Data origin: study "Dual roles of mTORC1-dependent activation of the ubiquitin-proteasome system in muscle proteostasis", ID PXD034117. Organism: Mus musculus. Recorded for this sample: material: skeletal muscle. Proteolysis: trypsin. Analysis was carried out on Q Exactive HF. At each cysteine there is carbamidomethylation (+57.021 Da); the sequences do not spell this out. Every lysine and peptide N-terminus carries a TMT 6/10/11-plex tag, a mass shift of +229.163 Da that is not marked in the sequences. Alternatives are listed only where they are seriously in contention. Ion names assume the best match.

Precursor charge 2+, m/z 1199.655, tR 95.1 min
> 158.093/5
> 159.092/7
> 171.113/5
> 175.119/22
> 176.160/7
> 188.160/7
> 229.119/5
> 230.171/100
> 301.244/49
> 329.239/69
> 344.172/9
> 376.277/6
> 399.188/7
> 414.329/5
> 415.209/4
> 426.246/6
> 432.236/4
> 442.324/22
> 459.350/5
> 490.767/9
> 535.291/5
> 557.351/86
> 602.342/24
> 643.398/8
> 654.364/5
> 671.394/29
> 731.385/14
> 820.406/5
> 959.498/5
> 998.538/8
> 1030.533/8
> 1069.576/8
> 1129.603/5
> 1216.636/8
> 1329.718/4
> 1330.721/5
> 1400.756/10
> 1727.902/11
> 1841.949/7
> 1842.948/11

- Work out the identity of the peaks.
  158.093 is y1-NH3, 159.092 is immonium W, 171.113 is internal VA, 175.119 is y1, 229.119 is internal ID, 230.171 is intact tag, 301.244 is a1, 329.239 is b1, 344.172 is y2-NH3, 399.188 is internal PTEA, 414.329 is a2, 415.209 is y3-NH3, 432.236 is y3, 442.324 is b2, 557.351 is b3, 602.342 is y5, 643.398 is a4, 654.364 is b4-NH3, 671.394 is b4, 731.385 is y6, 959.498 is y8, 998.538 is b7, 1030.533 is y9, 1069.576 is b8, 1129.603 is y10, 1216.636 is y11, 1329.718 is y12, 1330.721 is y12 M+1, 1400.756 is y13, 1727.902 is y16, 1841.949 is y17, 1842.948 is y17 M+1

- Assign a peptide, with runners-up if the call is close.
  VIDNPTEALSVAVEEGLAWR 0.99

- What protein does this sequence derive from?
  Growth factor receptor-bound protein 14 (Grb14, Q9JLM9), residues 386 to 405.

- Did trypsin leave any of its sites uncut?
  None present.